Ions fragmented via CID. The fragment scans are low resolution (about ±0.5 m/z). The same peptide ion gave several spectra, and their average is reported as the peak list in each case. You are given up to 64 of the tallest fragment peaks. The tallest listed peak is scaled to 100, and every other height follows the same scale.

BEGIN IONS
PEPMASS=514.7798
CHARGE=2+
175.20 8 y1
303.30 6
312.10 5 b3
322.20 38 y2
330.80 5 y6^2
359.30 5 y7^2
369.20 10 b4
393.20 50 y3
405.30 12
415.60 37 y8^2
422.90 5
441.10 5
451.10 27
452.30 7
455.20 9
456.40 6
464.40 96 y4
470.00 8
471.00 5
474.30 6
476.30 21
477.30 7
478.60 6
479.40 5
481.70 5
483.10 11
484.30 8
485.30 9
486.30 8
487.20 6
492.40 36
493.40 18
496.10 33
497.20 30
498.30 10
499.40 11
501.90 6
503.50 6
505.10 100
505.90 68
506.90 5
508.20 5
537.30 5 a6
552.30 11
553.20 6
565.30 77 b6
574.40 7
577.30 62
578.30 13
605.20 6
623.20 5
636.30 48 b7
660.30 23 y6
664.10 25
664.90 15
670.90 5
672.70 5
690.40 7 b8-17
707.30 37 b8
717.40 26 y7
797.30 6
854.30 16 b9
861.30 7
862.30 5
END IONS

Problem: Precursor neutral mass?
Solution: It comes to 1027.545 Da, via (m/z − 1.00728) × 2.

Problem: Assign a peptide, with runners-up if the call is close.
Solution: Q(-17.03)SIGPVAAFR (99%)

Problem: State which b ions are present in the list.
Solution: b3, b4, b6, b7, b8 and b9.

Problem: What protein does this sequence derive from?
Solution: Acyl-CoA synthetase short-chain family member 3, mitochondrial (Acss3, A0A0G2K047), residues 621 to 630.